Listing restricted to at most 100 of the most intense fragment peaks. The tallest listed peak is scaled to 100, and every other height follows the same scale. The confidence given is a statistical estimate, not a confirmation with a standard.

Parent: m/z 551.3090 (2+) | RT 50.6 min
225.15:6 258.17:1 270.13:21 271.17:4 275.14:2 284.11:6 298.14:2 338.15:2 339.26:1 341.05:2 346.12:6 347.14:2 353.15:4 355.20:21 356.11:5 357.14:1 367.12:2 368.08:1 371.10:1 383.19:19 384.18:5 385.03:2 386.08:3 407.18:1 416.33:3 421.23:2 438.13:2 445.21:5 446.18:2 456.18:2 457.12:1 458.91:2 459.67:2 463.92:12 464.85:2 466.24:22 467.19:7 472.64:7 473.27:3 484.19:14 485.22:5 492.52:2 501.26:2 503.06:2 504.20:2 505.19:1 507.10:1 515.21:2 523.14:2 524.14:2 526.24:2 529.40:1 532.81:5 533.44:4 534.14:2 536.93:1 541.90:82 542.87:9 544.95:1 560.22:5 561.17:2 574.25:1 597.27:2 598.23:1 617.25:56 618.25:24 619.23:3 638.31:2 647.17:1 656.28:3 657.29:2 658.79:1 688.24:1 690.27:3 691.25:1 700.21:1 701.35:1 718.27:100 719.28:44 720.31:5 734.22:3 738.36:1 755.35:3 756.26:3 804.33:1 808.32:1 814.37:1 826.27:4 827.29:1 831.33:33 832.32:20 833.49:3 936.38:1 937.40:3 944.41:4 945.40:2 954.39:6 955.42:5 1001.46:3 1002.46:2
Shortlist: {"VGLLTGDVAQK as its M+1 isotope": 0.80, "VGLLTGDVAQ(+0.98)K": 0.05}
Either deamidation, or the instrument picked a heavier isotope.
Taxon: Escherichia coli
Peaks accounted for under the best match:
718.27	y7
541.90	prec-H2O^2
617.25	y6
719.28	y7 isotope
831.33	y8
618.25	y6 isotope
466.24	b5-H2O
270.13	b3
355.20	a4
832.32	y8 isotope
383.19	b4
484.19	b5
463.92	y9-H2O^2
467.19	b5-H2O isotope
954.39	b10
346.12	y3
384.18	b4 isotope
485.22	b5 isotope
560.22	y5
445.21	y4
944.41	y9
755.35	b8
1001.46	y10
656.28	b7
937.40	b10-NH3
1002.46	y10 isotope
501.26	y10^2
945.40	y9 isotope
561.17	y5 isotope

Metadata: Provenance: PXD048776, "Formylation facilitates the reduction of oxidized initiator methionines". Taxonomy: Escherichia coli. Experimental condition: method: C18 nanoLC, Orbitrap Fusion Lumos, positive mode, DDA CID. The proteins had been digested by trypsin. Fragment ions were generated by CID. Fragments were measured at unit resolution, so match them within 0.5 m/z.